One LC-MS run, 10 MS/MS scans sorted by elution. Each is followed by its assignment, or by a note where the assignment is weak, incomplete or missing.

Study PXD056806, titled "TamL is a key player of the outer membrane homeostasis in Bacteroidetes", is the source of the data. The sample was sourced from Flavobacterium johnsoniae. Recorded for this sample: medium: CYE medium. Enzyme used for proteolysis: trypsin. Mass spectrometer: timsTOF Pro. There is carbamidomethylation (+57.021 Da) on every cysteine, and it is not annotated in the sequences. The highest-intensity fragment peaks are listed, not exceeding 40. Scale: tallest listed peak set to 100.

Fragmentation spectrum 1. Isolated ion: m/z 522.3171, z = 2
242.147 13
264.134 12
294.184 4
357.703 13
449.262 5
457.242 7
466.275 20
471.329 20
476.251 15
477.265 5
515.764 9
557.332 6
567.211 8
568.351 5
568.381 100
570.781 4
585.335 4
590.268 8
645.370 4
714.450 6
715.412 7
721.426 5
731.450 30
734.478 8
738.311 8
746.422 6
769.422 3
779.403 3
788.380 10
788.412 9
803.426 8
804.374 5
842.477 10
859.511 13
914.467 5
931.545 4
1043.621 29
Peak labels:
- 471.329: y4
- 568.381: y5
- 731.450: y6
- 859.511: y7
- 476.251: b4
- 769.422: b7
- 449.262: b8(2+)
- 842.477: y7-17
- 1043.621: p
- 294.184: int. PPV
- 457.242: int. YPPV
Peptide candidates:
1) LAQYPPVKK	99%
Molecular formula: C50H82N12O12

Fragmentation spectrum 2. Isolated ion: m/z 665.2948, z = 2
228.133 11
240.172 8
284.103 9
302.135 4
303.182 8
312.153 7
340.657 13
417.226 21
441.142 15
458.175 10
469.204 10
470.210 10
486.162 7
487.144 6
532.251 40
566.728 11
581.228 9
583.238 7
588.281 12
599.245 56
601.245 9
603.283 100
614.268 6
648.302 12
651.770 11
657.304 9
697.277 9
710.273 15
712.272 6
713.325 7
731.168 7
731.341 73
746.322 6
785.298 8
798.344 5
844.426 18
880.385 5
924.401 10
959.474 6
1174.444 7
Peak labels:
- 303.182: y2
- 417.226: y3
- 532.251: y4
- 603.283: y5
- 731.341: y6
- 844.426: y7
- 486.162: b4
- 599.245: b5
- 798.344: b7
- 713.325: y6-18
- 581.228: b5-18
- 710.273: b6-17
- 228.133: int. NL
Peptide candidates:
1) [Glu->pyro-Glu]-EMENLQADNQR	75%
2) something else	25%

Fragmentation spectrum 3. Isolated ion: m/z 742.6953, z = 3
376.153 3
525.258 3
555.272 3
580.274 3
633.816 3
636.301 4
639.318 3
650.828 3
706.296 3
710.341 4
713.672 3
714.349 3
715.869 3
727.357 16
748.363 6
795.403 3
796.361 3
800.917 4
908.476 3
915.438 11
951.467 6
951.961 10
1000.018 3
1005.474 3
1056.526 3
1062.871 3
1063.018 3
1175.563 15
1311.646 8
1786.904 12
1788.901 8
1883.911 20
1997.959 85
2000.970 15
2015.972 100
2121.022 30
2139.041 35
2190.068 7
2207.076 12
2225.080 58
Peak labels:
- 555.272: y5
- 727.357: y7
- 915.438: y9
- 1175.563: y11
- 715.869: y13(2+)
- 800.917: y15(2+)
- 1786.904: y17
- 951.467: y18(2+)
- 1056.526: y20(2+)
- 796.361: b8
- 1311.646: b12
- 710.341: y7-17
- 1883.911: y18-18
- 951.961: y18(2+) M+1
Peptide candidates:
1) NIN[Ammonia-loss]DGEAVRVPYSTATGYTSK	25%
2) N[Ammonia-loss]INDGEAVRVPYSTATGYTSK	15%
3) something else	60%

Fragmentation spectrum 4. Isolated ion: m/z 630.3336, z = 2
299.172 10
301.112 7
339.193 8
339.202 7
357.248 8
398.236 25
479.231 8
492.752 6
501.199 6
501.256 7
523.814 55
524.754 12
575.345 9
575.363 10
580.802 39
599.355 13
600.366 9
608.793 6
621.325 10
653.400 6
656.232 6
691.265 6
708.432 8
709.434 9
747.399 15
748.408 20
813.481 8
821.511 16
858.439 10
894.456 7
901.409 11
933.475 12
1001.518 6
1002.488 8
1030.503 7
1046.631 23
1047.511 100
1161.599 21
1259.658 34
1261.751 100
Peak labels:
- 357.248: y3
- 575.363: y5
- 747.399: y7
- 933.475: y9
- 1047.511: y10
- 580.802: y11(2+)
- 858.439: y8-18
- 1030.503: y10-17
- 621.325: p-18(2+)
- 1259.658: p
Peptide candidates:
1) VINGQ[Deamidated]GDFAPLK	55%
2) VIN[Deamidated]GQGDFAPLK	15%
3) something else	30%

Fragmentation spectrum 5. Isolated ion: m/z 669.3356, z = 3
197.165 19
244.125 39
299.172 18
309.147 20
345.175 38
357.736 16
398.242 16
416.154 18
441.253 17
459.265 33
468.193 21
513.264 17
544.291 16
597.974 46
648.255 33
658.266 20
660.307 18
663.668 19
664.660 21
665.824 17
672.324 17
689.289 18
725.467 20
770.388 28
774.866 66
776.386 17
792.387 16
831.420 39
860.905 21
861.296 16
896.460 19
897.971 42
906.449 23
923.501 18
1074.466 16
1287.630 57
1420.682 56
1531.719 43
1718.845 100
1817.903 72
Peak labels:
- 459.265: y4
- 906.449: y7
- 1420.682: y12
- 774.866: y13(2+)
- 831.420: y14(2+)
- 1718.845: y15
- 1817.903: y16
- 345.175: b4
- 244.125: y2-17
- 441.253: y4-18
- 1287.630: y11-18
- 1531.719: y13-17
- 663.668: p-17(3+)
- 299.172: int. GLQ
- 398.242: int. VGLQ
Peptide candidates:
1) STVGLQN[Deamidated]GQTIHFYPTNK	75%
2) STVGLQNGQ[Deamidated]TIHFYPTNK	10%
3) something else	15%

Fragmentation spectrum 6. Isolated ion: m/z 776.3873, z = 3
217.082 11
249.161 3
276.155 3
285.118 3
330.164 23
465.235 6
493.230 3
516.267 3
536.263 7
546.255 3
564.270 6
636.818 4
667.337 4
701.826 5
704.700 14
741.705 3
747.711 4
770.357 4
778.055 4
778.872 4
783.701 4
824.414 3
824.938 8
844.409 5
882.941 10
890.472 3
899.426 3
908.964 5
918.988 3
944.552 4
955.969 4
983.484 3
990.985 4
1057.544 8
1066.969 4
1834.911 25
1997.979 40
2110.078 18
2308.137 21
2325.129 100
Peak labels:
- 276.155: y2
- 824.938: y14(2+)
- 1834.911: y16
- 1997.979: y17
- 217.082: b2
- 330.164: b3
- 493.230: b4
- 564.270: b5
- 636.818: b11(2+)
- 908.964: y16-18(2+)
- 990.985: y17-17(2+)
- 546.255: b5-18
- 465.235: a4
Peptide candidates:
1) SEIYAN[Deamidated]NTHKIETSITTFEK	75%
2) SEIYANN[Deamidated]THKIETSITTFEK	10%
3) something else	15%
Protein match: Phosphate acetyltransferase (SAMN05444388_10446, A0A1M5M4L0)

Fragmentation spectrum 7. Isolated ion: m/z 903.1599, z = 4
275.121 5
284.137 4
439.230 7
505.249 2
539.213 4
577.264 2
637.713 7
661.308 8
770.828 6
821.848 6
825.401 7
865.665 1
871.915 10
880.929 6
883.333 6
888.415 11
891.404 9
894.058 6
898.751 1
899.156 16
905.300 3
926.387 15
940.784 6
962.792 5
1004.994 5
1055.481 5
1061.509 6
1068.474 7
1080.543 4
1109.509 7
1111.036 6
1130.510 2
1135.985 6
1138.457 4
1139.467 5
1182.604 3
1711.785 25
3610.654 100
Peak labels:
- 661.308: y11(2+)
- 880.929: y15(2+)
- 1061.509: y18(2+)
- 1111.036: y19(2+)
- 1109.509: y28(3+)
- 284.137: b2
- 926.387: b7
- 871.915: y15-18(2+)
- 1135.985: b19-18(2+)
Peptide candidates:
1) WPYDYSNPNHDVDFVPQN[Deamidated]VPM[Oxidation]KEGEEVLHH	35%
2) WPYDYSNPNHDVDFVPQ[Deamidated]NVPM[Oxidation]KEGEEVLHH	20%
3) WPYDYSNPNHDVDFVPQNVPM[Oxidation]KEGEEVLHH isolated at M+1	5%
4) something else	40%

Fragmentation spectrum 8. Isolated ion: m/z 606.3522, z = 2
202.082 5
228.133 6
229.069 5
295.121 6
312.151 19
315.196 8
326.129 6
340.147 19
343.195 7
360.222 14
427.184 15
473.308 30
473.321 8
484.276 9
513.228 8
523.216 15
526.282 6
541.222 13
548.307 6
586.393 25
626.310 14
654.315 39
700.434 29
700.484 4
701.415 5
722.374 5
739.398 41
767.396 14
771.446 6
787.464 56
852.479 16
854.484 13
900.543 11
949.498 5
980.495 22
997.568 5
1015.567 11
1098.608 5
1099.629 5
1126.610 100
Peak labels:
- 360.222: y3
- 473.308: y4
- 586.393: y5
- 700.434: y6
- 787.464: y7
- 900.543: y8
- 1015.567: y9
- 1098.608: y10
- 312.151: b3
- 626.310: b6
- 739.398: b7
- 852.479: b8
- 343.195: y3-17
- 997.568: y9-18
- 722.374: b7-17
- 949.498: b9-17
- 202.082: int. SN
- 228.133: int. NI
Peptide candidates:
1) LT[Dehydrated]DISNIINVK	75%
2) LTD[Dehydrated]ISNIINVK	15%
Protein match: DUF3570 domain-containing protein (SAMN05444388_12510, A0A1M5W928)

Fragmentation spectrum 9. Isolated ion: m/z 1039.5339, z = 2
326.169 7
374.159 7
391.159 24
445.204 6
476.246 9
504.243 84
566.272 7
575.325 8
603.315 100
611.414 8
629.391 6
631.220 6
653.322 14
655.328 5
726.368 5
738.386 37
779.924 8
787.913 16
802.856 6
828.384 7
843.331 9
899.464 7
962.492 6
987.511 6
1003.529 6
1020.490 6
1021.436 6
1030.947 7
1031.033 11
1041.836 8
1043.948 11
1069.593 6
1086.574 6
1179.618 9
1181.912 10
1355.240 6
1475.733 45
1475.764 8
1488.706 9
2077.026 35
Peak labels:
- 653.322: y5
- 1179.618: y11
- 1475.764: y14
- 738.386: y14(2+)
- 787.913: y15(2+)
- 391.159: b3
- 504.243: b4
- 603.315: b5
- 899.464: b8
- 1031.033: p-17(2+)
Peptide candidates:
1) DFQIVPQAGLAGEVYQTNK	85%
2) something else	15%
Molecular formula: C93H144N24O30
Protein match: Transporter (SAMN05444388_102590, A0A1M5JLB0)

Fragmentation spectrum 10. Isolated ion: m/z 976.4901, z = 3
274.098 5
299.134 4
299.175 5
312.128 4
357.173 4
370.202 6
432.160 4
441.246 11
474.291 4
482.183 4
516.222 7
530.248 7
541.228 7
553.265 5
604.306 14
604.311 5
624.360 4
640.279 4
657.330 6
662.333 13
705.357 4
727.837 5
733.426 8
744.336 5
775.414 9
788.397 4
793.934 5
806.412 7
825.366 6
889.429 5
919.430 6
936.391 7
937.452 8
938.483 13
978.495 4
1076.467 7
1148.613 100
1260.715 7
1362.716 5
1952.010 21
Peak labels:
- 662.333: y6
- 775.414: y7
- 938.483: y8
- 1148.613: y10
- 624.360: y11(2+)
- 1362.716: y12
- 299.175: b3
- 370.202: b4
- 441.246: b5
- 604.311: b6
- 705.357: b7
- 806.412: b8
- 937.452: b9
- 793.934: y14-17(2+)
- 788.397: b8-18
- 919.430: b9-18
- 516.222: int. WNSQ
Peptide candidates:
1) AVQAAYTTMWNSQIDVPLYIGSEEIK	99%
Molecular formula: C132H203N31O42S
Protein match: L-glutamate gamma-semialdehyde dehydrogenase (SAMN05444388_101152, A0A1M5FX64)